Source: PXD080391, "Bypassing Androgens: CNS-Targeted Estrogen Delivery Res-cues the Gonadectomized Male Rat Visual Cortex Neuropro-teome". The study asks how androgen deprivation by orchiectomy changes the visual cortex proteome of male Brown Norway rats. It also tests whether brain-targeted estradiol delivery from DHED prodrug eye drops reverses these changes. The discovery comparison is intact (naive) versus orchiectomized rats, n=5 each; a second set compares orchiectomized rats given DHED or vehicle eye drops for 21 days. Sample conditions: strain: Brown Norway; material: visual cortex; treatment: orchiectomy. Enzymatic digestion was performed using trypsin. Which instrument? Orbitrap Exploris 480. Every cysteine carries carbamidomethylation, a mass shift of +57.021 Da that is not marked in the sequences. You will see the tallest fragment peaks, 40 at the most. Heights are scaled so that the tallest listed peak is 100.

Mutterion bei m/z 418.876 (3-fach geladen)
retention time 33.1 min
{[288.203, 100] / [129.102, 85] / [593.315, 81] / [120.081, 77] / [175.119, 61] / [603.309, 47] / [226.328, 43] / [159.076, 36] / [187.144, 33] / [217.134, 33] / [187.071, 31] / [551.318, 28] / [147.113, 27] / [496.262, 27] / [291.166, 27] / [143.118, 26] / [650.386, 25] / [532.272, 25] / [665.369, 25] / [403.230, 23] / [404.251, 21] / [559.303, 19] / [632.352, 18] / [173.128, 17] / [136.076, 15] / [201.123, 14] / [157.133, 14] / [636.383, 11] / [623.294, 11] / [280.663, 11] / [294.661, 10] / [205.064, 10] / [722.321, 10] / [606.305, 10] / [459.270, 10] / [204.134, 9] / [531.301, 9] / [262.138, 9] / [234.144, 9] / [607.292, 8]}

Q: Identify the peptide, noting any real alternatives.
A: AKGM(ox)FTAEDLR
P(correct): 99%
Other candidates: -

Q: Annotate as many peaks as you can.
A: 120.081 [b_3-H2O²⁺], 175.119 [y_1], 288.203 [y_2], 403.230 [y_3], 532.272 [y_4], 603.309 [y_5]
Probable second peptide in the scan: GEVFIGSK, charge 2, m/z 418.73; its peaks: 147.113 [y_1], 187.071 [b_2], 234.144 [y_2], 291.166 [y_3], 404.251 [y_4], 551.318 [y_5], 650.386 [y_6]